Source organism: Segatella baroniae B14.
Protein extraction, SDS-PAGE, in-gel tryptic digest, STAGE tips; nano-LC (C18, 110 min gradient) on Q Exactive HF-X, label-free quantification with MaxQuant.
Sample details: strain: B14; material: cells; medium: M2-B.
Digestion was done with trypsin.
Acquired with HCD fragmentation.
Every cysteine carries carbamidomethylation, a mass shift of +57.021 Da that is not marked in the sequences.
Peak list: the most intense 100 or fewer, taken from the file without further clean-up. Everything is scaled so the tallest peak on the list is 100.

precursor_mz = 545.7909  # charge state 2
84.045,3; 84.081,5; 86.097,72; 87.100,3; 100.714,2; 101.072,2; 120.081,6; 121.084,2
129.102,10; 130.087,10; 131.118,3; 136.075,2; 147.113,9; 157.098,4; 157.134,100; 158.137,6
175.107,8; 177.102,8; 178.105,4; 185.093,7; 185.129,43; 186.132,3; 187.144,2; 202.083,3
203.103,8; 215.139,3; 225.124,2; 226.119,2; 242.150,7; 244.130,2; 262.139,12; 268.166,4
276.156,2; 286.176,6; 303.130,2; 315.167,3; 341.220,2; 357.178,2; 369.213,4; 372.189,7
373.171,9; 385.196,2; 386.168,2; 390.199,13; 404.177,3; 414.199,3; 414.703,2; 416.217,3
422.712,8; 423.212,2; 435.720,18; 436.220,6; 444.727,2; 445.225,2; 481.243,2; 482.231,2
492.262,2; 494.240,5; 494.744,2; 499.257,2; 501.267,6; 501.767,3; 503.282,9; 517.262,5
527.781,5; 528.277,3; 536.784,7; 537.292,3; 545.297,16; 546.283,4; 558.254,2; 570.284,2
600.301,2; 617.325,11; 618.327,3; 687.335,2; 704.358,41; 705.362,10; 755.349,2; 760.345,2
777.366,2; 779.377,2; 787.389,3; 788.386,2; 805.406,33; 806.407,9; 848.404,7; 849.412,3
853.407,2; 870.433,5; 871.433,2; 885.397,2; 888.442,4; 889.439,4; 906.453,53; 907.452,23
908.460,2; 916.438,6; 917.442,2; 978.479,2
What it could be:
- ALTTSNLQDK, firm, 99%
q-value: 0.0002 | Source protein: Putative immunoreactive 84kD antigen PG93 (PBR_0077, D8DXP4) | Protein positions: 185-194 | Organism: Segatella baroniae | Measured neutral mass: 1089.567 Da
Marked peaks: 157.134 [a2], 86.097 [immonium L/I], 906.453 [y8], 185.129 [b2], 704.358 [y6], 805.406 [y7], 907.452 [y8 isotope], 390.199 [y3], 262.139 [y2], 617.325 [y5], 705.362 [y6 isotope], 130.087 [y1-NH3], 129.102 [y1-H2O], 806.407 [y7 isotope], 503.282 [y4], 147.113 [y1], 373.171 [y3-NH3], 175.107 [internal TT-CO], 203.103 [internal TT], 536.784 [p-H2O++], 242.150 [internal LQ], 372.189 [y3-H2O], 185.093 [internal TT-H2O], 286.176 [b3], 158.137 [a2 isotope], 501.267 [y9-H2O++], 84.081 [immonium K-NH3], 369.213 [b4-H2O], 888.442 [y8-H2O], 889.439 [y8-H2O isotope], 268.166 [b3-H2O], 186.132 [b2 isotope], 215.139 [internal LT], 84.045 [immonium Q-NH3], 315.167 [internal SNL], 618.327 [y5 isotope], 416.217 [internal TSNL], 87.100 [immonium L/I isotope], 501.767 [y9-H2O++ isotope], 202.083 [internal SN], 404.177 [internal TTSN], 787.389 [y7-H2O], 444.727 [y8-H2O++], 101.072 [immonium Q], 600.301 [y5-NH3], 908.460 [y8 2nd isotope], 244.130 [y2-H2O], 788.386 [y7-H2O isotope], 303.130 [internal TSN], 187.144 [internal LT-CO], 570.284 [b6-H2O], 445.225 [y8-H2O++ isotope], 357.178 [internal LQD], 687.335 [y6-NH3]